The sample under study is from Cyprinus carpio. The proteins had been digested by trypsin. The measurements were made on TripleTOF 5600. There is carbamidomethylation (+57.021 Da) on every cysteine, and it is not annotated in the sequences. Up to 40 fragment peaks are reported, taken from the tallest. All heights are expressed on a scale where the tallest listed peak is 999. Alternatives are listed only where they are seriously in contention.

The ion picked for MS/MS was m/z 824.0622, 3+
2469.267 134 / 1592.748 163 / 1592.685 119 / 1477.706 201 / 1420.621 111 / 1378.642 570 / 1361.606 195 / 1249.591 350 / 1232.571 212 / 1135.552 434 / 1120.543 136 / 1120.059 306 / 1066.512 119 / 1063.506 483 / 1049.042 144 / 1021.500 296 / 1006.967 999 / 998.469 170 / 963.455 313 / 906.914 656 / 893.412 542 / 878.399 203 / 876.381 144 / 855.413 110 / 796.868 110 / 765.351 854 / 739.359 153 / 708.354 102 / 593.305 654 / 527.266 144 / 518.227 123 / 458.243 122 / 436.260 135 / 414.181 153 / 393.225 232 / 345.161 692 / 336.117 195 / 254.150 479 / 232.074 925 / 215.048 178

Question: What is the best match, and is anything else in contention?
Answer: ACLISLGYDVENNKQGDAEFAR (almost certain)

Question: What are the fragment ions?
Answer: y18^2 1006.967 | b2 232.074 | y7 765.351 | b3 345.161 | y16^2 906.914 | y5 593.305 | y12 1378.642 | y8 893.412 | y19^2 1063.506 | y10 1135.552 | y11 1249.591 | y17^2 963.455 | y20^2 1120.059 | y9 1021.500 | y3 393.225 | y11-17 1232.571 | y15^2 878.399 | y13 1477.706 | y12-17 1361.606 | int. GYD 336.117 | y18-17^2 998.469 | y14 1592.748 | y13^2 739.359 | b5-18 527.266 | y8-17 876.381 | b4 458.243 | y14^2 796.868

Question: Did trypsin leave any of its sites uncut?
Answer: 1 missed, following K14.

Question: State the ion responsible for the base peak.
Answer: mz=1006.967; ion=y18^2; description=the last 18 residues (SLGYDVENNKQGDAEFAR), charge 2+

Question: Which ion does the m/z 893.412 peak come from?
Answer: Identity of m/z 893.412: y8 - the last 8 residues (QGDAEFAR), charge 1+.

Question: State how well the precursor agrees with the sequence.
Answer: From the calculated m/z, 824.0604, an error of +2.2 ppm follows.